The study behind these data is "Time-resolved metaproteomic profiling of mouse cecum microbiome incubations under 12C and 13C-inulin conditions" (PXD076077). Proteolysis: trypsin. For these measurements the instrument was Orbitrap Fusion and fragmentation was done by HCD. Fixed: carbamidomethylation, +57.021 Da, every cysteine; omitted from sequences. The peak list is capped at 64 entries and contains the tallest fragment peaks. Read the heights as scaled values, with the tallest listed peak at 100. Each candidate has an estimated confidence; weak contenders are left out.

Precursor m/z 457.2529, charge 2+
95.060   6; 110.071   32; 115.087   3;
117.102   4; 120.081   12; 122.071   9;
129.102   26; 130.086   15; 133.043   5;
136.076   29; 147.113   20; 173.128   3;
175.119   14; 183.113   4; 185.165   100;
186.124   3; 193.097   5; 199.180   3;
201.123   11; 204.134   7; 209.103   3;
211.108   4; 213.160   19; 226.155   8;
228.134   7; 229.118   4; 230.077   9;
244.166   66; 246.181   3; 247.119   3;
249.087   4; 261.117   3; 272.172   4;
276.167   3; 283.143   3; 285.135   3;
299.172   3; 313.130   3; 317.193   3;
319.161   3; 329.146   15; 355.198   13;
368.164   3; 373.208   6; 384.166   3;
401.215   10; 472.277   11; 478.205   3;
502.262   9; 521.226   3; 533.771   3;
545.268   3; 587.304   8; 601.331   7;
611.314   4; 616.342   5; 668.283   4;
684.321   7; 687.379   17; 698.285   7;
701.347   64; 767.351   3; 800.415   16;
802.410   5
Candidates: {"IVNDVEPK": "very high"}
Formula: C40H68N10O14 | Intensity explained: 60% | Precursor neutral mass: 912.491 Da | Residues the ladder does not order: none
Ions assigned: 129.102 is y1-18; 130.086 is y1-17; 147.113 is y1; 185.165 is a2; 201.123 is int(VE-28); 211.108 is int(VE-18); 213.160 is b2; 226.155 is y2-18; 229.118 is int(VE); 230.077 is int(ND); 244.166 is y2; 329.146 is int(VND); 355.198 is y3-18; 373.208 is y3; 472.277 is y4; 587.304 is y5; 684.321 is y6-17; 701.347 is y6; 800.415 is y7